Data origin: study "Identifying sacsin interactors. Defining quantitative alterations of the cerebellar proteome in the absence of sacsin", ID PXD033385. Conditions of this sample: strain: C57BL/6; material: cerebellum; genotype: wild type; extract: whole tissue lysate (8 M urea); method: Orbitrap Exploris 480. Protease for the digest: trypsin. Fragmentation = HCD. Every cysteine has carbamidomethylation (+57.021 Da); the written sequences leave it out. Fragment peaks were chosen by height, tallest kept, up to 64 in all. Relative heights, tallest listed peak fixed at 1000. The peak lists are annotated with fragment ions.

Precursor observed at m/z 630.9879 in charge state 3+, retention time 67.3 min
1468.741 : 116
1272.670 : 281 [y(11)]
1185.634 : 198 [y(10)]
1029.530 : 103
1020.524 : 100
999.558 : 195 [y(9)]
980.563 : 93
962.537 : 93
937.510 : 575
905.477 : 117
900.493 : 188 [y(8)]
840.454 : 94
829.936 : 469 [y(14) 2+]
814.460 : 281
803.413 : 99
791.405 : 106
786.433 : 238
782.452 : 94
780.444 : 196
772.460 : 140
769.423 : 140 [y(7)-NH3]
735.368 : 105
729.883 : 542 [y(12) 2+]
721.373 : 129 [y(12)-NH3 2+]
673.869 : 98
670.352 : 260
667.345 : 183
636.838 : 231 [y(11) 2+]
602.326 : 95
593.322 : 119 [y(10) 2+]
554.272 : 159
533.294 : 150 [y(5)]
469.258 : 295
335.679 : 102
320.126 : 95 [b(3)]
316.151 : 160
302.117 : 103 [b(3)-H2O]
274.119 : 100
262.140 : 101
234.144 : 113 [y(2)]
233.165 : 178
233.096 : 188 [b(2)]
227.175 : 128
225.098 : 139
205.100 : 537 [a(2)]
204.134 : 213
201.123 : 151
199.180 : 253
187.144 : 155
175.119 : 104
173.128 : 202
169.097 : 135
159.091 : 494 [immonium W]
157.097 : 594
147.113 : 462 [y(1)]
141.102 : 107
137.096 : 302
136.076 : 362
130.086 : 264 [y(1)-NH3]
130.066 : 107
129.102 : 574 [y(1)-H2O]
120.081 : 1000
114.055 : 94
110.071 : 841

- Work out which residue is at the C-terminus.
  Lysine, K.

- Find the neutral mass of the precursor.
  In daltons, 1889.942, from (m/z − 1.00728) × 3.

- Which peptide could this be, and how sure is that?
  1) TMSLWSWVNRPGELSK: 0.99